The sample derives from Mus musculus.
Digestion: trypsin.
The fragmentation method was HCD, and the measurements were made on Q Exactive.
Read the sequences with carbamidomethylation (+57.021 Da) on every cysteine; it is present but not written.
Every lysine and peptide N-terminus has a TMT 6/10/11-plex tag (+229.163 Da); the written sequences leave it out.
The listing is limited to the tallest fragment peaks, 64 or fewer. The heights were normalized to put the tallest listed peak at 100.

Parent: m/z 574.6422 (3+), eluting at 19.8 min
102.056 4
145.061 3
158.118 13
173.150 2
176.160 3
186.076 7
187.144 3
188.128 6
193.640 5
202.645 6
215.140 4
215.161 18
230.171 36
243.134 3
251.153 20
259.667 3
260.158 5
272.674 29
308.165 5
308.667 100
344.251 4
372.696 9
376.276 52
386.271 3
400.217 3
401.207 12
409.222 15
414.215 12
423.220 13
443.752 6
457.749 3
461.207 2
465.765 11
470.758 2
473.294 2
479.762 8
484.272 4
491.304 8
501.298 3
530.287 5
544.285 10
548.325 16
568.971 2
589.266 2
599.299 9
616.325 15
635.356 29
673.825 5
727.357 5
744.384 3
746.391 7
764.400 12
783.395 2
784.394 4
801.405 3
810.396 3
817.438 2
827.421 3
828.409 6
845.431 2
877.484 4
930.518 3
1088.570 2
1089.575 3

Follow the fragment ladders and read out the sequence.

The uncharged mass of the precursor at m/z 574.6422 (3+) is 1720.905 Da.

y ladder from the C-terminus, baseline water + proton = 19.018:
y1 376.276: +357.258 = K(+229.16)
y2 491.304: +115.028 = D
y3 548.325: +57.021 = G
y4 635.356: +87.031 = S
y5 764.400: +129.044 = E
y6 877.484: +113.084 = L/I
What is left from the last y ion to MH+: 844.43 = residues left unassigned

Reading from the N-terminal end, the b series starts at a proton (1.007):
b1 386.271: +385.264 = R with the terminal +229.16
b2 501.298: +115.027 = D
b3 616.325: +115.027 = D
b4 744.384: +128.059 = Q
b5 845.431: +101.047 = T

The match is the peptide RDDQTLESGDK. Its calculated mass is 1720.900 Da. Note that the steps do not separate L from I.

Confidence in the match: 99%
Fragment ions:
102.056 → imm E
145.061 → internal-SG
187.144 → internal-TL-28
193.640 → b1^2
215.140 → internal-TL
230.171 → tag ion
243.134 → internal-LE
251.153 → b2^2
308.667 → b3^2
372.696 → b4^2
376.276 → y1
386.271 → b1
414.215 → b5-18^2
423.220 → b5^2
470.758 → b6-18^2
473.294 → y2-18
479.762 → b6^2
484.272 → b2-17
491.304 → y2
501.298 → b2
544.285 → b7^2
548.325 → y3
568.971 → parent-17^3
599.299 → b3-17
616.325 → b3
635.356 → y4
673.825 → b10^2
727.357 → b4-17
744.384 → b4
746.391 → y5-18
764.400 → y5
817.438 → a5
827.421 → b5-18
828.409 → b5-17
845.431 → b5
877.484 → y6
1088.570 → y8-18